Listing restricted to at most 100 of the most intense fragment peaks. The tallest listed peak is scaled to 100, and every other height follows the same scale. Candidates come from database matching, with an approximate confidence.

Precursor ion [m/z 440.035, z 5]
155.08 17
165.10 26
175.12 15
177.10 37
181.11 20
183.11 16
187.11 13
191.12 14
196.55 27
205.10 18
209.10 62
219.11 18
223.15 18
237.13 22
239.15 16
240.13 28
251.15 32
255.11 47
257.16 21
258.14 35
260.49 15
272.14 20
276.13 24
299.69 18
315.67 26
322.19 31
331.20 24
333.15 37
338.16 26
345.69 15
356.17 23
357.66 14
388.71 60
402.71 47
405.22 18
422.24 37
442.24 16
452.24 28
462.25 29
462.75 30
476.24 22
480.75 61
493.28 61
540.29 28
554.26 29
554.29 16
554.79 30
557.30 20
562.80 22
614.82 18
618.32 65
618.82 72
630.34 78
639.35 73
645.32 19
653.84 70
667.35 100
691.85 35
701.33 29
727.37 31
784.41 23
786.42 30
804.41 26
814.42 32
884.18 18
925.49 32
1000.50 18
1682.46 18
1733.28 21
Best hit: FDRPGQLHVGFQAIHAFQK, probability 0.99
Formula: C102H150N30O25
Theoretical neutral mass: 2195.1388 Da
From protein: E1 ubiquitin-activating enzyme (uba1, A0A671UQN0)
Precursor neutral mass: 2195.139 Da
Residues whose order the peaks leave open: F1-Q6, V9-G10, F11-Q12, F17-K19
Identified fragments:
- 257.16: y2-H2O
- 258.14: y2-NH3
- 315.67: y5++
- 322.19: internal AIH
- 333.15: internal GFQ
- 356.17: internal HAF
- 422.24: y3
- 476.24: b8++
- 493.28: y4
- 554.29: b10++
- 614.82: y11-NH3++
- 618.82: b11-H2O++
- 630.34: y5
- 691.85: b12++
- 701.33: b6
- 727.37: b13++
- 786.42: a7
- 814.42: b7
- 925.49: y8-NH3

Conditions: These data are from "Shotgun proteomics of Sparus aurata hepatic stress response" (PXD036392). The sample derives from Sparus aurata. Sample details: material: liver; trial: overcrowding; time: 54 days. Enzymatic digestion was performed using trypsin. Instrument used: Q Exactive.